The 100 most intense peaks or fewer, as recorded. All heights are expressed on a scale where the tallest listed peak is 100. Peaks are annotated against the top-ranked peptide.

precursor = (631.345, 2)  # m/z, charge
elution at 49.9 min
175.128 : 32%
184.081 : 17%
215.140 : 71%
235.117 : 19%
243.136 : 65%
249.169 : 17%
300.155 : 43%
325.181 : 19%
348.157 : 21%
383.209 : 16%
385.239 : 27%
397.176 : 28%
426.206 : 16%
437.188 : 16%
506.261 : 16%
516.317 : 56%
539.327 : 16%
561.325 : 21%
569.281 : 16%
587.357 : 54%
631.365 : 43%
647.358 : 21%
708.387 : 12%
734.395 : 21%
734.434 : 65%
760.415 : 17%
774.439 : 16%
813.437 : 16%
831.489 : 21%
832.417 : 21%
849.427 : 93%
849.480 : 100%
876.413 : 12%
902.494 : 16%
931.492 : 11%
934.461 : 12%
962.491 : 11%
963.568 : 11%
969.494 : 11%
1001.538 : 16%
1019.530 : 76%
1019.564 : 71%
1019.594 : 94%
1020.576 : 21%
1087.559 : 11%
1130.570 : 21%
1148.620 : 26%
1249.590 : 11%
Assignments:
516.317  y4
587.357  y5 +A
734.434  y6 +F
849.427  y7 +D
1019.564  y9 +GI
1148.620  y10 +E
243.136  b2 +LE
300.155  b3 +G
1087.559  b10
832.417  y7-NH3
1001.538  y9-H2O
1130.570  y10-H2O
215.140  a2
348.157  int(FAE)
1020.576  y9 isotope
Potential peptides:
1. LEGIDFAELVR: very strong, 99%
Chemical formula: C57H92N14O18; Theoretical neutral mass: 1260.6714 Da; Matched intensity: 45%; Cleavages seen: 8 of 10; Stretches of unproven order: E8-V10

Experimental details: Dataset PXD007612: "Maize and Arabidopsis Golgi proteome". The study's record names Arabidopsis thaliana and Zea mays. Protease used: trypsin. Source instrument: TripleTOF 5600.